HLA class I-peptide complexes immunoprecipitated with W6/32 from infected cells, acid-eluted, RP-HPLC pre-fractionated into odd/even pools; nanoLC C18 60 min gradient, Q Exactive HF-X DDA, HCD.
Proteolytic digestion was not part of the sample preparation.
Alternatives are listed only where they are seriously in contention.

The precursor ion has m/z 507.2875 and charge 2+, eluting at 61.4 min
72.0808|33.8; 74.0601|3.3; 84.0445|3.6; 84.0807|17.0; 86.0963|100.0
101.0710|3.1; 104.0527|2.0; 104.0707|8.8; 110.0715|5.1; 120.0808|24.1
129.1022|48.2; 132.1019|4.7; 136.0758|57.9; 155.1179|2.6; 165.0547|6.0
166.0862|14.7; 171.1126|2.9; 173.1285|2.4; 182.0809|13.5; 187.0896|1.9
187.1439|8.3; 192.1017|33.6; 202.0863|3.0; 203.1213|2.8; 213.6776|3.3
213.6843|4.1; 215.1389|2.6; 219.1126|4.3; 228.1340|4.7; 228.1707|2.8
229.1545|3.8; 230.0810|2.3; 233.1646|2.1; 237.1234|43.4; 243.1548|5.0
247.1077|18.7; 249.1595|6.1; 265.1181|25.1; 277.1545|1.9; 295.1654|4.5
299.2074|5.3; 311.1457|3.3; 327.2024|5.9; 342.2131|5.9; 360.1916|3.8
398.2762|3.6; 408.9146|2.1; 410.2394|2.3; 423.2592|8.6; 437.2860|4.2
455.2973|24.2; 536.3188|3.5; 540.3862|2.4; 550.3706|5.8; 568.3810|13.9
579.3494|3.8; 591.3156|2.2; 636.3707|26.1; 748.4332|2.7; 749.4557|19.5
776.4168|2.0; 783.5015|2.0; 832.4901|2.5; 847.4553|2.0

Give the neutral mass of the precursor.
It is 1012.560 Da, since (m/z − 1.00728) × 2 gives that value.

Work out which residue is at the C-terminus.
Tyrosine [Y].

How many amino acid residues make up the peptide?
Number of residues: 9.

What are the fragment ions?
ion	m/z
y1 +Y	182.08
y2 +I	295.17
y3 +K	423.26
y5 +GV	579.35
y6 +G	636.37
y7 +I	749.46
b2 +YT	265.12
b6	591.32
b8 +KI	832.49
y2-H2O	277.15
b2-H2O	247.11
b3-H2O	360.19
a2	237.12
int(IG)	171.11
int(TI-CO)	187.14
int(TI)	215.14
int(IGG)	228.13
int(VK)	228.17
int(IGGV)	327.20
int(GGVK)	342.21
int(GVKI)	398.28
imm. V	72.08
imm. T	74.06
imm. K-NH3	84.08
imm. L/I	86.10
imm. Y	136.08

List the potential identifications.
YTIGGVKIY (firm, 99%)

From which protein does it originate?
Fanconi anemia group J protein (BRIP1, Q9BX63, Homo sapiens), residues 8 to 16.

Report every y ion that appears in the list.
y1, y2, y3, y5, y6 and y7.